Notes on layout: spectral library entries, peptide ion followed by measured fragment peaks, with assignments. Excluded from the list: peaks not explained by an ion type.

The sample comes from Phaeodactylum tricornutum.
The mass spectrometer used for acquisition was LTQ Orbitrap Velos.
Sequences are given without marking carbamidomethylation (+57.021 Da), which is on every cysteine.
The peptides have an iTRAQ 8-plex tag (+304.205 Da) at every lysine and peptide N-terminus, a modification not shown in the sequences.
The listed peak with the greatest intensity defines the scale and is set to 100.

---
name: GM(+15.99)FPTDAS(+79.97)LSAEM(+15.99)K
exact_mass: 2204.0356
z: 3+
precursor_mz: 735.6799
m_z: [226.156, 305.210, 314.136, 355.196, 362.230, 451.315, 509.266, 534.347, 592.332, 598.367, 628.336, 656.332, 663.400, 709.392, 727.385, 798.435, 821.462, 854.417, 885.459, 905.465, 969.461, 1109.503, 1222.598]
rel: [8.2, 13.3, 12.7, 9.2, 14.5, 58.3, 43.2, 26.0, 19.9, 22.2, 19.1, 100.0, 11.8, 9.3, 24.7, 27.5, 25.4, 17.7, 29.2, 12.7, 31.5, 34.0, 11.0]
assignment: ["y1++", "cleaved tag", "internal PTD", "y3-H2O++", "b1+", "y1+", "b2+", "y2-CH4SO+", "b3-CH4SO+", "y2+", "a3+", "b3+", "y3-CH4SO+", "y3-H2O+", "y3+", "y4+", "y5-CH4SO+", "b5+", "y5+", "b6-CH4SO+", "b6+", "b8-H3PO4+", "b9-H3PO4+"]
Est. probability: 0.98

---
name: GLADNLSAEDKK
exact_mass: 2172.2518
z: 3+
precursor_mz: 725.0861
m_z: [362.229, 442.308, 447.321, 451.315, 475.315, 546.351, 643.380, 661.379, 719.084, 756.941, 775.421, 814.452, 849.971, 861.969, 883.617, 888.507, 906.517, 957.537, 975.533, 998.634, 1046.574, 1285.746, 1290.645]
rel: [44.5, 88.5, 19.1, 84.2, 60.0, 56.6, 27.2, 100.0, 55.0, 61.1, 93.3, 30.4, 46.0, 23.2, 25.8, 45.2, 19.2, 17.8, 40.8, 17.4, 20.9, 30.4, 85.8]
assignment: ["b1+", "y2++", "a2+", "y1+", "b2+", "b3+", "y6++", "b4+", "precursor-H2O+++", "y8++", "b5+", "y9++", "y10++", "b11++", "y2+", "b6+", "y11++", "b7-H2O+", "b7+", "y3+", "b8+", "y6+", "b10+"]
Est. probability: 0.99

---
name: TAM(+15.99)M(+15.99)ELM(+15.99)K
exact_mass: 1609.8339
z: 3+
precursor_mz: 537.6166
m_z: [305.215, 356.219, 406.255, 424.119, 451.313, 459.282, 477.292, 534.350, 560.328, 598.348, 624.329, 647.435, 707.366, 711.432, 771.363, 776.475, 836.407, 900.407]
rel: [11.1, 10.2, 17.6, 12.1, 67.6, 9.7, 67.5, 84.4, 17.1, 100.0, 99.1, 36.7, 9.7, 38.6, 22.7, 9.8, 31.8, 50.2]
assignment: ["cleaved tag", "y3++", "b1+", "internal M(+15.99)M(+15.99)E", "y1+", "b2-H2O+", "b2+", "y2-CH4SO+", "b3-CH4SO+", "y2+", "b3+", "y3-CH4SO+", "b4-CH4SO+", "y3+", "b4+", "y4-CH4SO+", "b5-CH4SO+", "b5+"]
Est. probability: 0.99